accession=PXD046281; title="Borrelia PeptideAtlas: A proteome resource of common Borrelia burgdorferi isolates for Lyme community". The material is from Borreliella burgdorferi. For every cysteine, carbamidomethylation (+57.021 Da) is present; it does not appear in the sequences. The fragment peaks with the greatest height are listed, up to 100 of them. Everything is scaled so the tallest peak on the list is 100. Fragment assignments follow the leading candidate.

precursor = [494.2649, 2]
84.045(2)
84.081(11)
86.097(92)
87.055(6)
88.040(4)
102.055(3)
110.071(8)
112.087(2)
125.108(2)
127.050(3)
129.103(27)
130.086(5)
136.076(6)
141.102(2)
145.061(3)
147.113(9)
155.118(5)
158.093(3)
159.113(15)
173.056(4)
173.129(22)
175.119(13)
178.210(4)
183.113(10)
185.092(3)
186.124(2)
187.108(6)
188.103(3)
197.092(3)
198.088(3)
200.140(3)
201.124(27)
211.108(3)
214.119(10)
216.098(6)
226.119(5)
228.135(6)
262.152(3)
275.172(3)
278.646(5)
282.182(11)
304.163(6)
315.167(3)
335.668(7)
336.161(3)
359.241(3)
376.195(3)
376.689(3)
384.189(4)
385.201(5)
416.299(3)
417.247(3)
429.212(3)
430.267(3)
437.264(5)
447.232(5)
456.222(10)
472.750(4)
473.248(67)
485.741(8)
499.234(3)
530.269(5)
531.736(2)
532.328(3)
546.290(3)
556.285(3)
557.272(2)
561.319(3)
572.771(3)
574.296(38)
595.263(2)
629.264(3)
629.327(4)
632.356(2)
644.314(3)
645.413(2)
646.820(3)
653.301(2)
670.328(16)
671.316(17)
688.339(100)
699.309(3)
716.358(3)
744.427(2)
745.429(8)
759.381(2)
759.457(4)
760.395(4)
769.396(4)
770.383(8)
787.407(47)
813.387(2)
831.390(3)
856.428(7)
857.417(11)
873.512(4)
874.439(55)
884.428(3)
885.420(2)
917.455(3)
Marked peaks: none
Proposed peptides: no peptide assigned
Neutral mass: 986.515 Da